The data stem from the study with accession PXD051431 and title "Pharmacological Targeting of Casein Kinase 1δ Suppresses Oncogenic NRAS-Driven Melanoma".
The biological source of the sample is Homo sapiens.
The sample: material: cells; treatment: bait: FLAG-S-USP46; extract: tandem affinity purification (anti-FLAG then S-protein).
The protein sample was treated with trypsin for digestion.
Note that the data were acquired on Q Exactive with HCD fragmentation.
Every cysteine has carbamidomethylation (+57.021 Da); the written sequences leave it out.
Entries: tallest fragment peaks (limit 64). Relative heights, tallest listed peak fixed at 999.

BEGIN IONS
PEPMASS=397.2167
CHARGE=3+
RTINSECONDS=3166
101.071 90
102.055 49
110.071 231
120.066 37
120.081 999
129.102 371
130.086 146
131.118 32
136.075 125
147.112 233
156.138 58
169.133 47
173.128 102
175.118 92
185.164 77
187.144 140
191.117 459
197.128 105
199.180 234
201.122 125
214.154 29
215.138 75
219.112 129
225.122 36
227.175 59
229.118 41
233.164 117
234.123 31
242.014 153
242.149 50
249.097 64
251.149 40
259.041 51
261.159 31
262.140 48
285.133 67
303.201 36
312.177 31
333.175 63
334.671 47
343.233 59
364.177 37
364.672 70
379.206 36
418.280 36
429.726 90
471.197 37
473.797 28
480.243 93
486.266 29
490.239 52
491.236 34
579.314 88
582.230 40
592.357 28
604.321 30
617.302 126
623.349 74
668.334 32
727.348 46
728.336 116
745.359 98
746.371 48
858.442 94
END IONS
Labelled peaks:
  147.112 y_1 +K
  262.140 y_2 +D
  333.175 y_3 +A
  480.243 y_4 +F
  617.302 y_5 +H
  745.359 y_6 +Q
  858.442 y_7 +I
  429.726 y_7++
  486.266 y_8++ +I
  219.112 b_2 +AF
  129.102 y_1-H2O
  130.086 y_1-NH3
  727.348 y_6-H2O
  728.336 y_6-NH3
  364.177 y_6-H2O++
  364.672 y_6-NH3++
  191.117 a_2
  199.180 int(II-CO)
  214.154 int(IQ-CO)
  227.175 int(II)
  233.164 int(FI-CO)
  242.149 int(IQ)
  261.159 int(FI)
  285.133 int(HF)
  379.206 int(IQH)
  471.197 int(HFAD)
  101.071 imm. Q
  110.071 imm. H
  120.081 imm. F
ID: AFIIQHFADK
Certainty: 99%
Elemental formula: C57H84N14O14 | Theoretical neutral mass: 1188.6291 Da | Mass error: -0.7 ppm | Matched intensity: 66% | Cleavages seen: 8 of 9 | Source protein: Unconventional myosin-Va (MYO5A, Q9Y4I1) | Species: Homo sapiens | Neutral mass: 1188.628 Da